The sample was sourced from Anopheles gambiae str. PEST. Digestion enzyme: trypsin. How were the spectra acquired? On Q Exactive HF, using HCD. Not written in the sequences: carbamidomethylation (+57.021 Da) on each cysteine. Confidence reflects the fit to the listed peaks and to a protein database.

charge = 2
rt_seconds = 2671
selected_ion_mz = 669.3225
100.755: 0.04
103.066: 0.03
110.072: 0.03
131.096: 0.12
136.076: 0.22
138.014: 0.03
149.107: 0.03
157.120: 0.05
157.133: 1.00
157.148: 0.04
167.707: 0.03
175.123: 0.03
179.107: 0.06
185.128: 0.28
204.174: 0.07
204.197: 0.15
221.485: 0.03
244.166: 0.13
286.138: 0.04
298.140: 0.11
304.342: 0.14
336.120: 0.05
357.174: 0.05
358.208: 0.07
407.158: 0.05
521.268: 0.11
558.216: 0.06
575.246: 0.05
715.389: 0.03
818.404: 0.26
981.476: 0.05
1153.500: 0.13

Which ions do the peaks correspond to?
136.076 (Imm-Y), 157.133 (a2), 185.128 (b2), 244.166 (y2), 286.138 (int. IGD), 298.140 (int. PAE), 336.120 (int. GDY), 357.174 (b4), 358.208 (y3), 407.158 (int. EYN), 521.268 (y4), 575.246 (int. PAEYN), 818.404 (y7), 981.476 (y8), 1153.500 (y10)

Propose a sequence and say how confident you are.
#1 AIGDYPAEYNPK | 99%

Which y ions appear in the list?
y2, y3, y4, y7, y8 and y10.